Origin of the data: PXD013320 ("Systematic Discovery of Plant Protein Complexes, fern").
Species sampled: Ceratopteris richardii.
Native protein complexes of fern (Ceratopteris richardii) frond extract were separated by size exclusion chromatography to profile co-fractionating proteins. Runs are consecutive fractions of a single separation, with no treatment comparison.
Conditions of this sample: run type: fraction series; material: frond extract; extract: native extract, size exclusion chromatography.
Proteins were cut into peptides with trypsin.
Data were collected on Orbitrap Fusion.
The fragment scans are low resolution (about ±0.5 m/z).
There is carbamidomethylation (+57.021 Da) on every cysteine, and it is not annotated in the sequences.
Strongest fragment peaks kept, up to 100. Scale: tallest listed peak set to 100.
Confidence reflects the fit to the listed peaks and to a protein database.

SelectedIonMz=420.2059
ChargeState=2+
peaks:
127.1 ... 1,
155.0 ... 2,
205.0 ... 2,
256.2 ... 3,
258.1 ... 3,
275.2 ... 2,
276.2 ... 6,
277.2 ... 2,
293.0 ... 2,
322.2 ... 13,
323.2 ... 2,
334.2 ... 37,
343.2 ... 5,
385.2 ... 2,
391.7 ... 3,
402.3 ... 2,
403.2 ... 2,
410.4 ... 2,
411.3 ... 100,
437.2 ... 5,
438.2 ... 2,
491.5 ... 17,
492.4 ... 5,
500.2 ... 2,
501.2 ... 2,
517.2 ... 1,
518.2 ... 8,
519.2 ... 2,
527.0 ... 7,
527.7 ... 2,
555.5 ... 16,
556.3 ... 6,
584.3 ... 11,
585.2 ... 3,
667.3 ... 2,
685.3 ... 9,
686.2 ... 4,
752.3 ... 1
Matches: {"GPTFDFR": 0.99}
Calculated mass: 838.3974 Da; Precursor error: -0.1 ppm; Explained intensity: 72%; Bonds covered: 5 of 6; Precursor neutral mass: 838.397 Da
Matched peaks: b2 (155.0); b3 (256.2); y2 (322.2); y5-18(2+) (334.2); y5(2+) (343.2); b4-18 (385.2); y6(2+) (391.7); b4 (403.2); p-18(2+) (411.3); y3 (437.2); y3+i (438.2); b5-18 (500.2); b5 (518.2); b5+i (519.2); y4 (584.3); y4+i (585.2); y5 (685.3); y5+i (686.2)